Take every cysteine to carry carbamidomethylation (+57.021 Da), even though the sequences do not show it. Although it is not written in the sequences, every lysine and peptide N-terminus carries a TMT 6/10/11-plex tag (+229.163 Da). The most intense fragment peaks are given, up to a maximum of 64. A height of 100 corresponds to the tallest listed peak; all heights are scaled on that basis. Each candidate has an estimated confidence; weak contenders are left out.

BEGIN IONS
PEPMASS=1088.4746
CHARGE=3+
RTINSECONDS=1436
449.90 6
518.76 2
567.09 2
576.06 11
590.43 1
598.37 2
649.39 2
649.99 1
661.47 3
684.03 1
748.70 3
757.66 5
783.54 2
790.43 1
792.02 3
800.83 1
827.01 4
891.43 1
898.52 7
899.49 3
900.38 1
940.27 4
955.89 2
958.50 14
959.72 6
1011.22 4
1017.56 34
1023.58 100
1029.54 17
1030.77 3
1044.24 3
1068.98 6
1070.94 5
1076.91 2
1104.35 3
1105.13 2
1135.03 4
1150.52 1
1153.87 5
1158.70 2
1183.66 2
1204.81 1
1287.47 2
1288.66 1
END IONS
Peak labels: y(7) (661.47) | y(10) (958.50) | y(11) (1029.54) | b(6) (898.52) | b(6) 2+ (449.90) | b(8) 2+ (576.06) | y(16)-H2O 2+ (827.01) | b(7)-H2O (1017.56) | b(11)-H3PO4 2+ (748.70) | b(12)-H3PO4 2+ (792.02) | b(14)-H3PO4 2+ (940.27) | b(16)-H3PO4 2+ (1068.98) | b(17)-H3PO4 2+ (1104.35) | b(6) M+1 (899.49)
Peptide: RVIGQDHDFS(+79.97)ESS(+79.97)EEEAPAEASSGALR
Confidence: 35%
Could also be: RVIGQDHDFS(+79.97)ES(+79.97)SEEEAPAEASSGALR (prob. 30%); RVIGQDHDFSES(+79.97)S(+79.97)EEEAPAEASSGALR (prob. 30%)
Positional isomers that this scan does not fully resolve.
Source protein: Nuclear autoantigen Sp-100 (SP100, P23497) | Residues: 398-424 | Taxon: Homo sapiens | Measured neutral mass: 3262.402 Da

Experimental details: The sample is from Homo sapiens. Sample conditions: strain: ALL-5 primary acute lymphoblastic leukemia cells; material: cells (G1 phase, elutriated); health: acute lymphoblastic leukemia; medium: Iscove's Modified Dulbecco's Medium with supplements; extract: phosphopeptide enriched (TiO2 and Fe-NTA). Digestion enzyme: trypsin. The data come from Orbitrap Fusion Lumos. MS2 resolution: low (0.5 m/z tolerance).